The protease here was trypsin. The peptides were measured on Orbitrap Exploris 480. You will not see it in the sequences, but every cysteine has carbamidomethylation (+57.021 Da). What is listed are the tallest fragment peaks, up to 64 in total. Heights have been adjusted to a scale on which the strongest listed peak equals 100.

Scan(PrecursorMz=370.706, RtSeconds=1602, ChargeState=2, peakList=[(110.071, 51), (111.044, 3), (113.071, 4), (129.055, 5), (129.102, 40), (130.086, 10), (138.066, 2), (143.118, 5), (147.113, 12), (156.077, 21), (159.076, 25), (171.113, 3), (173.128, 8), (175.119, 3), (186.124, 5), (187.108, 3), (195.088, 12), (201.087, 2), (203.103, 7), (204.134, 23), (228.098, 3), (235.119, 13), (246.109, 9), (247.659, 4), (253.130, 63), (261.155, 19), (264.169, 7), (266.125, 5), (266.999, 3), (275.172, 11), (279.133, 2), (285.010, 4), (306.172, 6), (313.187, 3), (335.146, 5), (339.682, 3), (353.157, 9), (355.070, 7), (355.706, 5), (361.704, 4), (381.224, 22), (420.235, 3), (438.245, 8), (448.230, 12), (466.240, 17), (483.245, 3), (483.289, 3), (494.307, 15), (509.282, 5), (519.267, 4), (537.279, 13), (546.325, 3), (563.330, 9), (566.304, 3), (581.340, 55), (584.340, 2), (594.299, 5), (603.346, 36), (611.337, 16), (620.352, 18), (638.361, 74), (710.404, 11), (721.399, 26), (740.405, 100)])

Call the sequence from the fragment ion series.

Charge 2+ and m/z 370.706 put the neutral mass of the precursor at 739.397 Da.

The y series is read from the C-terminus and starts from water plus a proton (19.018):
y1 147.113: +128.095 = K
y2 204.134: +57.021 = G
y3 275.172: +71.038 = A
y? 546.325: +271.153 = a gap of unknown composition
y? 603.346: +57.021 = G
MH+ - last y ion: 137.06 = H

Series: b; read from: N-terminus; start: a proton (1.007):
b2 195.088: +194.081 = tentatively G + H, order unknown
b3 266.125: +71.037 = A
b4 353.157: +87.032 = S
b5 466.240: +113.083 = L/I
b6 537.279: +71.039 = A
b7 594.299: +57.020 = G
From the final b ion to the full peptide (MH+, water subtracted): 128.10 = K

HGASIAGK matches; calculated mass 739.398 Da. The ladders do not distinguish L from I.

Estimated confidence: 99%
Peak assignments: imm H = 110.07; y1-H2O = 129.10; y1-NH3 = 130.09; y1 = 147.11; y2-H2O = 186.12; y2-NH3 = 187.11; b2 = 195.09; y2 = 204.13; b3 = 266.13; y3 = 275.17; b4-H2O = 335.15; b4 = 353.16; prec-H2O^2 = 361.70; a5 = 438.25; b5-H2O = 448.23; b5 = 466.24; a6 = 509.28; b6-H2O = 519.27; b6 = 537.28; y6 = 546.33; a7 = 566.30; b7 = 594.30; y7 = 603.35; prec = 740.41